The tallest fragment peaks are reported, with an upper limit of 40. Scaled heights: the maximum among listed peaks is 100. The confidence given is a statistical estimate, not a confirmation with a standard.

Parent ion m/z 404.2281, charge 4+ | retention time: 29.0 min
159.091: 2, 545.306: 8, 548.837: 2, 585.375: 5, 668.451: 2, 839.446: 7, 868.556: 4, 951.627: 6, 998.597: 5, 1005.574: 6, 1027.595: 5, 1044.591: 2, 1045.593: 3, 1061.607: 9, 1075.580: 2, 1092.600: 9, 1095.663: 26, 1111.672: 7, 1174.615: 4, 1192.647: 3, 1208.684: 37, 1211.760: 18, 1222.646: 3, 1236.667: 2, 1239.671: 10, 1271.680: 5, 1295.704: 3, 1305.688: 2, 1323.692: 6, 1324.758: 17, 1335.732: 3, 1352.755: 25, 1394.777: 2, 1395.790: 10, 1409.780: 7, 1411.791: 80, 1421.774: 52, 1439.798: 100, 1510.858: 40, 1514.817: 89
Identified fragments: 1174.615 is y11; 1271.680 is y12 +P; 1514.817 is y14 +SR; 839.446 is b8; 1092.600 is b10 +PR; 1239.671 is b11 +F; 1352.755 is b12 +I; 1439.798 is b13 +S; 1409.780 is y13-H2O; 1075.580 is b10-NH3; 1222.646 is b11-NH3; 1335.732 is b12-NH3; 1421.774 is b13-H2O; 1324.758 is a12; 1411.791 is a13
Best match: VSRPGRGEPRFISVG, confident
Mods: none; Molecular formula: C70H116N24O20; Measured neutral mass: 1612.883 Da

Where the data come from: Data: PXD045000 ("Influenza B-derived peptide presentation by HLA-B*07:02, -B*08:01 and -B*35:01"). Organism: Homo sapiens. Sample details: strain: C1R.B*07:02; material: B-lymphoblastoid cells; genotype: transfected with HLA-B*07:02; treatment: uninfected; extract: HLA class I peptides immunopurified with W6/32 antibody; fraction: pool 6. Note that the peptides were measured with no protease digestion. Mass spectrometer used: Q Exactive.